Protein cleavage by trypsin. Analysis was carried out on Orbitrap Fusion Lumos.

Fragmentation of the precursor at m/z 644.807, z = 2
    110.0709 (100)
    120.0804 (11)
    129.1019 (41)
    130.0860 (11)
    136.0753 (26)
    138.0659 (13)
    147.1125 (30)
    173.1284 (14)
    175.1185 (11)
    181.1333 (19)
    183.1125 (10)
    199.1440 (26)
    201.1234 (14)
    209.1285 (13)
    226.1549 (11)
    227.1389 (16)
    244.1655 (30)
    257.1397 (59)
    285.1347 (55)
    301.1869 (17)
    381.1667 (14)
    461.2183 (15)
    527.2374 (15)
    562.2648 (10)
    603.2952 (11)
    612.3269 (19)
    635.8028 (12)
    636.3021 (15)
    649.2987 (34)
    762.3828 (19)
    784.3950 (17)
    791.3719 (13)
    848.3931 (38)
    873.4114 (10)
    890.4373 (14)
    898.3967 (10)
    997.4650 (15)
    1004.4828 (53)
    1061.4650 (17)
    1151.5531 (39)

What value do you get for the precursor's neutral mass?
Evaluating 2 × (m/z − 1.00728) gives 1287.599 Da.

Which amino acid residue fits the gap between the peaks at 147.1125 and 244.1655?
They sit 97.0530 apart, and that matches proline (P) (residue mass 97.0528).

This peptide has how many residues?
A total of 11 residues.

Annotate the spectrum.
110.0709: H immonium
120.0804: F immonium
129.1019: y1-18
130.0860: y1-17
147.1125: y1
173.1284: IS-28 internal
183.1125: IS-18 internal
201.1234: IS internal
226.1549: y2-18
227.1389: y2-17
244.1655: y2
257.1397: a2
285.1347: b2
301.1869: y3
381.1667: b3-18
461.2183: y4
527.2374: b4
562.2648: y5
635.8028: precursor-18(2+)
636.3021: precursor-17(2+)
649.2987: y6
762.3828: y7
873.4114: y8-17
890.4373: y8
1004.4828: y9
1151.5531: y10

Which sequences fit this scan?
HFNQISTC(cam)GPK, 0.99

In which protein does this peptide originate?
Dihydroorotate dehydrogenase B (NAD(+)), electron transfer subunit (pyrK, A0A2D3L5I4), residues 187 to 197; the same sequence is also encoded elsewhere (other genes: 3).

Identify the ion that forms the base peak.
The annotation at m/z 110.0709 is H immonium, which stands for the immonium ion of histidine.

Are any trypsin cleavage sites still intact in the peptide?
It has none.

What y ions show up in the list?
y1, y2, y3, y4, y5, y6, y7, y8, y9 and y10.